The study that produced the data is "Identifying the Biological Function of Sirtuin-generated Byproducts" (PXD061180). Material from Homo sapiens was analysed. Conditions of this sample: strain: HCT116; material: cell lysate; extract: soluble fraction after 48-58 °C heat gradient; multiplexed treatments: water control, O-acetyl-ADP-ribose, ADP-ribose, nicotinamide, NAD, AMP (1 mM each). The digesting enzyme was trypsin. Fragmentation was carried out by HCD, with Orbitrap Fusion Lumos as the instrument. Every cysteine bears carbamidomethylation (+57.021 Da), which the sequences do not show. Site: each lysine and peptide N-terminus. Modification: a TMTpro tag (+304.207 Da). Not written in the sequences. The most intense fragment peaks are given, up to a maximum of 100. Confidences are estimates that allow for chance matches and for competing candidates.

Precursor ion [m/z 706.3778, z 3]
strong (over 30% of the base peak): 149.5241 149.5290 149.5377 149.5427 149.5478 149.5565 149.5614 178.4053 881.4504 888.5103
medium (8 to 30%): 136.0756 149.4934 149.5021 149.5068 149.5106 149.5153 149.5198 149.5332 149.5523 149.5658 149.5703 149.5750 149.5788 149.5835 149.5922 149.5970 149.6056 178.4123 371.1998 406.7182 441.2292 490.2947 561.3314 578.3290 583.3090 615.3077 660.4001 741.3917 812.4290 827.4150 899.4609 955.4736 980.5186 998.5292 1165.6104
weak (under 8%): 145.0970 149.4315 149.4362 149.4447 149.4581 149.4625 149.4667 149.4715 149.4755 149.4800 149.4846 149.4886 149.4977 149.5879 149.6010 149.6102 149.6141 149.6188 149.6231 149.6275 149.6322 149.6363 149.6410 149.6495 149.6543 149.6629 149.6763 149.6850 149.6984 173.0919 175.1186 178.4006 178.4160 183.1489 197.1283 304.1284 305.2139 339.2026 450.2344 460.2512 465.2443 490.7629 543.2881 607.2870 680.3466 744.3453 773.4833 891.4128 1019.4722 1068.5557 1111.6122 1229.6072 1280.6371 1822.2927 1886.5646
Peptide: NAAVIDPLQFHM(ox)GVER (strong, 90%)
PTMs: oxidation on M12
Formula: C87[13C]7H150N24[15N]2O27S
Source protein: Ribosomal protein S6 kinase alpha-5 (RPS6KA5, O75582)
Location: 387-402
Taxon: Homo sapiens
Measured neutral mass: 2116.112 Da
Order not fixed by the main ion series: N1-A2, P7-L8, G13-E15
Interpreted peaks: 175.12: y1, 305.21: cleaved tag, 460.25: y4, 490.29: b2, 543.29: y5-CH4SO, 561.33: b3, 583.31: y10-CH4SO 2+, 607.29: y5, 615.31: y10 2+, 660.40: b4, 680.35: y6-CH4SO, 744.35: y6, 773.48: b5, 827.42: y7-CH4SO, 888.51: b6, 891.41: y7, 955.47: y8-CH4SO, 1019.47: y8, 1068.56: y9-CH4SO, 1165.61: y10-CH4SO, 1229.61: y10, 1280.64: y11-CH4SO